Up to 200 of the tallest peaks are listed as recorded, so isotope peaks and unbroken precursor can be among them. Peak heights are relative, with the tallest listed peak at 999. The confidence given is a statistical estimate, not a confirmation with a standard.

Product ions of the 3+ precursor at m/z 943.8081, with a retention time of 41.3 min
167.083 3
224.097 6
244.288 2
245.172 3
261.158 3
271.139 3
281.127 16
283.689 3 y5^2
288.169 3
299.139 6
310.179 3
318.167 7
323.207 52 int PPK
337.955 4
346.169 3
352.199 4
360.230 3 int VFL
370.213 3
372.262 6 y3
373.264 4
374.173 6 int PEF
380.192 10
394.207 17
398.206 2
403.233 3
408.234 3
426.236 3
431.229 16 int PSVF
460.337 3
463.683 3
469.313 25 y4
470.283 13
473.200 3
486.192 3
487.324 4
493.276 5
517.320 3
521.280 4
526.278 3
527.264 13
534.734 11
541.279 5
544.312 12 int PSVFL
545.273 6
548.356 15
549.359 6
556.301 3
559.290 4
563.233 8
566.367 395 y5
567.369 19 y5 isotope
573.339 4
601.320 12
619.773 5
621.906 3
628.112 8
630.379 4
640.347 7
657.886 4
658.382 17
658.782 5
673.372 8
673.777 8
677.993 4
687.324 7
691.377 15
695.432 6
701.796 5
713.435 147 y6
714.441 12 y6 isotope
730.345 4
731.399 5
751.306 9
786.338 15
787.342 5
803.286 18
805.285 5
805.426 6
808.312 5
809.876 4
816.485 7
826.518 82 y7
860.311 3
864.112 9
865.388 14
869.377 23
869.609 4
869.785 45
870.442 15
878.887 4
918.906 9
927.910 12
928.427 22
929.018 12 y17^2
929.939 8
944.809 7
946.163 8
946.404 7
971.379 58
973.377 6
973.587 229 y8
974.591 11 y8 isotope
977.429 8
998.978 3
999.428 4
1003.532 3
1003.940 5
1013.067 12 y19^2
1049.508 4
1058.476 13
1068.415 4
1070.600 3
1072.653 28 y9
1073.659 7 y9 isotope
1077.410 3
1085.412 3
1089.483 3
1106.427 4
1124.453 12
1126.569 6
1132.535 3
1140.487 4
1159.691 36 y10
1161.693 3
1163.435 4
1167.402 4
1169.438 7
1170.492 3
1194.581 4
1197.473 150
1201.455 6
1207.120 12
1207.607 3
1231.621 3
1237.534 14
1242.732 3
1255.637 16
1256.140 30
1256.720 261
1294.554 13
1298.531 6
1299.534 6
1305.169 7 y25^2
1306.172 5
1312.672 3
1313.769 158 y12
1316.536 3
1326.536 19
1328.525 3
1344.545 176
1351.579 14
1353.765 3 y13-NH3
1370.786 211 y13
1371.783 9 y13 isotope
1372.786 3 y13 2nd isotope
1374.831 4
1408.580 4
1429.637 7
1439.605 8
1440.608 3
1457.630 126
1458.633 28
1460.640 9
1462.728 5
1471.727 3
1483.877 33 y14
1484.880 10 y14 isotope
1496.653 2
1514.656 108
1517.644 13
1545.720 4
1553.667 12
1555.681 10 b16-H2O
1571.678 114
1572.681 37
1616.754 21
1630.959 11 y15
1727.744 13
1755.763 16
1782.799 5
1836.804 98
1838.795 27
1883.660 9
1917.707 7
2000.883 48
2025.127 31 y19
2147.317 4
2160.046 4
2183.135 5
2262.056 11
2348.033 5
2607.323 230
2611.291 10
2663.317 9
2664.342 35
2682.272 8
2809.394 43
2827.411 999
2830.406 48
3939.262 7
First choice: YGPPCPSCPAPEFLGGPSVFLFPPKPK - 0.99
Modifications: none | Calculated monoisotopic mass: 2828.4070 Da | Precursor error: -1.6 ppm | Matched intensity: 30% | From protein: Immunoglobulin heavy constant gamma 4 (IGHG4, P01861) | Protein's organism: Homo sapiens | Neutral mass: 2828.402 Da

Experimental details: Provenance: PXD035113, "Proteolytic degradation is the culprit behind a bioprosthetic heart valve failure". The sample derives from Homo sapiens. Enzymatic digestion was performed using trypsin. Spectra from maXis.